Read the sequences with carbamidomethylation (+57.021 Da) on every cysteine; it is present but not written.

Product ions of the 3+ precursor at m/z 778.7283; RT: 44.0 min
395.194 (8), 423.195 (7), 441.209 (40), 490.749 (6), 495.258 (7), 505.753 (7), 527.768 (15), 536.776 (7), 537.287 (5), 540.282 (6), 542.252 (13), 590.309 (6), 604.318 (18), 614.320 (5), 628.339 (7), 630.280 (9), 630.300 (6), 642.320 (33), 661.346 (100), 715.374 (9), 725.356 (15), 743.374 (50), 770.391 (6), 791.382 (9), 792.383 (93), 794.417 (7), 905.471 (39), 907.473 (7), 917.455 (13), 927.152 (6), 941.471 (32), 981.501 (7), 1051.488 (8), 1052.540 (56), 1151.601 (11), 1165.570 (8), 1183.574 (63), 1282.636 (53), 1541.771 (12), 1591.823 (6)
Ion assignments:
604.32 y5
661.35 y6 +G
792.38 y7 +M
905.47 y8 +I
1052.54 y9 +F
1151.60 y10 +V
1591.82 y15
642.32 b7
743.37 b8 +T
941.47 b10 +PT
1183.57 b13 +GGQ
1282.64 b14 +V
725.36 b8-H2O
1165.57 b13-H2O
715.37 a8
441.21 internal PTGGQ
Top candidate: LPGGGPYTPTGGQVFIMGNAMLR
Confidence in the match: strong
Formula: C104H164N28O29S2
Theoretical neutral mass: 2333.1660 Da
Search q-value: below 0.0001
Species: Caulobacter vibrioides

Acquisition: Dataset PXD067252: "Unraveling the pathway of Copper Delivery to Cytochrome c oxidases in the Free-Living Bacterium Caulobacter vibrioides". This one is from Caulobacter vibrioides NA1000. Sample conditions: strain: NA1000; material: whole cells. Proteins were digested with trypsin. MS/MS acquired on timsTOF Pro.